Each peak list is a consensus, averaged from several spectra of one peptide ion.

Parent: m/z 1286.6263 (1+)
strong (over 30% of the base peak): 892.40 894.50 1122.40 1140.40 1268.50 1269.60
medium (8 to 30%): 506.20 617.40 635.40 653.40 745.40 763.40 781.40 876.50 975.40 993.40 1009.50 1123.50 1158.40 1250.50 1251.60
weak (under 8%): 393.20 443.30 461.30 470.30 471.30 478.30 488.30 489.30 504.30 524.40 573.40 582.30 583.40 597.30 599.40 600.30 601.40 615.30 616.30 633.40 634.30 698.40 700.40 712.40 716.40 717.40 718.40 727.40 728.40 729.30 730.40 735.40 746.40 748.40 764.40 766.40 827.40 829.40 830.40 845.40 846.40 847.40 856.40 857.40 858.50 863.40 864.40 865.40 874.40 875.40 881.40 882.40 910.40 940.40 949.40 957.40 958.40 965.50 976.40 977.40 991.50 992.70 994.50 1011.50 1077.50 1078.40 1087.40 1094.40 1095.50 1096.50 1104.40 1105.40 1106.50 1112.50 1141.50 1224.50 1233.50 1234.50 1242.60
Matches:
1) YNDLKEETFK	99%
Backbone bonds with an ion: 7 of 9 | Protein match: Albumin (ALB, P19121) | Residues: 38-47 | Residues whose order the peaks leave open: Y1-N2
Annotated peaks: precursor-H2O at 1268.50, b9 at 1140.40, y7 at 894.50, b7 at 892.40, b9-H2O at 1122.40, b8 at 993.40, y6-H2O or b6 at 763.40, y5-H2O at 635.40, b6-H2O at 745.40, y5 at 653.40, y8 at 1009.50, y6 at 781.40, b8-H2O at 975.40, y7-H2O at 876.50, b4 or y4-H2O at 506.20, b7-H2O at 874.40, b8-H2O 13C at 976.40, b6-H2O 13C at 746.40, b7-H2O 13C at 875.40, b9 13C at 1141.50, b8 13C at 994.50

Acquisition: Sample: Gallus gallus. Which fragmentation method? CID. Fragment masses are of low resolution, good to about 0.5 m/z.